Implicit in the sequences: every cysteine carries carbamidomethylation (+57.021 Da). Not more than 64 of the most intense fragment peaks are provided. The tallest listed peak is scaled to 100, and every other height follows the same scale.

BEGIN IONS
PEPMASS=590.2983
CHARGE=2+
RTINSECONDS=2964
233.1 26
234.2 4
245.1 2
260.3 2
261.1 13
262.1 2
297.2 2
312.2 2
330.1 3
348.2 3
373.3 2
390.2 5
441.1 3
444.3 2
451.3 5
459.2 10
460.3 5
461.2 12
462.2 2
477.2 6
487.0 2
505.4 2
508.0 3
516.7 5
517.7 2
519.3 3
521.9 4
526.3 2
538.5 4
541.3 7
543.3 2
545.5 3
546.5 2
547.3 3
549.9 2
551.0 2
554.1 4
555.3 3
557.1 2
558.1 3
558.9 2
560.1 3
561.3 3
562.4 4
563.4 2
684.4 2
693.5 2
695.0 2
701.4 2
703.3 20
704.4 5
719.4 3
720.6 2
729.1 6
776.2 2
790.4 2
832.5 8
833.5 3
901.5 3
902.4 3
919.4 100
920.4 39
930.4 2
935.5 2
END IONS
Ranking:
#1 FISEIEANEK, very strong, 99%
PTMs: none; Molecular formula: C52H82N12O19; Calculated monoisotopic mass: 1178.5819 Da; Share of listed intensity explained: 67%; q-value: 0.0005; Protein: Chromosome partition protein Smc (p115, Q5ZZM9); Protein positions: 257-266; Species: Mesomycoplasma hyopneumoniae; Observed mass: 1178.582 Da; Order taken from the database: F1-I2, I5-E6, N8-K10
Labelled peaks: 919.4 = y8; 920.4 = y8 iso1; 233.1 = a2; 703.3 = y6; 261.1 = b2; 461.2 = y4; 459.2 = b4-H2O; 832.5 = y7; 477.2 = b4; 704.4 = y6 iso1; 390.2 = y3; 833.5 = y7 iso1; 719.4 = b6; 330.1 = b3-H2O; 348.2 = b3; 462.2 = y4 iso1; 701.4 = b6-H2O; 720.6 = b6 iso1; 790.4 = b7

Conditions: The study's record names Mesomycoplasma hyopneumoniae 232 and Mycoplasma feriruminatoris. Whole-proteome label-free shotgun comparison of a slow-growing mycoplasma (M. hyopneumoniae) and a fast-growing one (M. feriruminatoris) to study proteome features linked to growth rate. Cells of each species were grown in their own medium, lysed with urea or SDS buffer, with two biological replicates per condition and species. Sample details: strain: 232; material: cells; medium: Hayflick medium without glucose with 0.5% sodium pyruvate; time: 48 h growth. Enzyme used for proteolysis: trypsin. Spectra were recorded on LTQ Orbitrap Velos using CID fragmentation. MS2 resolution: low (0.5 m/z tolerance).